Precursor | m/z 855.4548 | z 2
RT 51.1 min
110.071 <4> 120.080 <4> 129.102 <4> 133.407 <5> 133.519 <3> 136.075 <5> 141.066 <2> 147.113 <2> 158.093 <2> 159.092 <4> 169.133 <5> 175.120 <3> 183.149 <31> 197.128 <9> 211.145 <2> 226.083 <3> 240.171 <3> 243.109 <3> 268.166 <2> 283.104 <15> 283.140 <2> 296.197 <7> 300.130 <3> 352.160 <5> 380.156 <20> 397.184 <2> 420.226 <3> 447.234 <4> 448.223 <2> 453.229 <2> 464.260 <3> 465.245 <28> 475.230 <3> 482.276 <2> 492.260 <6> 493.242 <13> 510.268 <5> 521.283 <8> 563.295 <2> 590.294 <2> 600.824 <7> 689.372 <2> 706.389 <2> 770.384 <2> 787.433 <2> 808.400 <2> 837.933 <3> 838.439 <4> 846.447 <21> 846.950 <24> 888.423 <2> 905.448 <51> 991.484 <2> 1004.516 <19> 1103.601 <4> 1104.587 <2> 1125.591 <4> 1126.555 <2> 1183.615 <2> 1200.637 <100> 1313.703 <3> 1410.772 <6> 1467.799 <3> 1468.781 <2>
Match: not identified

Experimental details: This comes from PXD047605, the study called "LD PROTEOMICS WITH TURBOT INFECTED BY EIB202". The sample derives from Scophthalmus maximus. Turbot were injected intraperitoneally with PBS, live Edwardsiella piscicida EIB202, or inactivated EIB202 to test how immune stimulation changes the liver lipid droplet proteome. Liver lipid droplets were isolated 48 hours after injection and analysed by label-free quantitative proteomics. Peptides were produced with trypsin as the protease. Spectra were recorded on Q Exactive HF using HCD fragmentation.